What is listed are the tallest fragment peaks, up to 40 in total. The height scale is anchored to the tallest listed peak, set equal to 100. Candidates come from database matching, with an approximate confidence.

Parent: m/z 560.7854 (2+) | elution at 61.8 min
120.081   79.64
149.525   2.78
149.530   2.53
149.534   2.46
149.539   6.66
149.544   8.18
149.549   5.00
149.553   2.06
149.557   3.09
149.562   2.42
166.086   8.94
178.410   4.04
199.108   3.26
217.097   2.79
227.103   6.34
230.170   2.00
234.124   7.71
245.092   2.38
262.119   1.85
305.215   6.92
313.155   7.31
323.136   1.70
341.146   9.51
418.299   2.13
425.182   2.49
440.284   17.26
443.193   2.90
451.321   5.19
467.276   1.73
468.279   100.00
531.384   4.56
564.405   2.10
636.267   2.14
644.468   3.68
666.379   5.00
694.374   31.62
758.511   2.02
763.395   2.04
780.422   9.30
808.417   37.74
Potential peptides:
#1 (tmtpro)-YGPDAFF, probability 0.75
#2 anything else, probability 0.25
Neutral mass: 1119.556 Da
Fragment matches:
468.279 → b1+
120.081 → imm(F)
808.417 → b5+
440.284 → a1+
341.146 → int. GPDA
780.422 → a5+
166.086 → y1+
313.155 → y2+
305.215 → cleaved tag

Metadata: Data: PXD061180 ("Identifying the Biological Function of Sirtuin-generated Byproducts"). organism=Homo sapiens. Recorded for this sample: strain: HCT116; material: cell lysate; extract: soluble fraction after 48-58 °C heat gradient; multiplexed treatments: water control, O-acetyl-ADP-ribose, ADP-ribose, nicotinamide, NAD, AMP (1 mM each). Digested with trypsin. The measurements used Orbitrap Fusion Lumos as the mass spectrometer and HCD for fragmentation.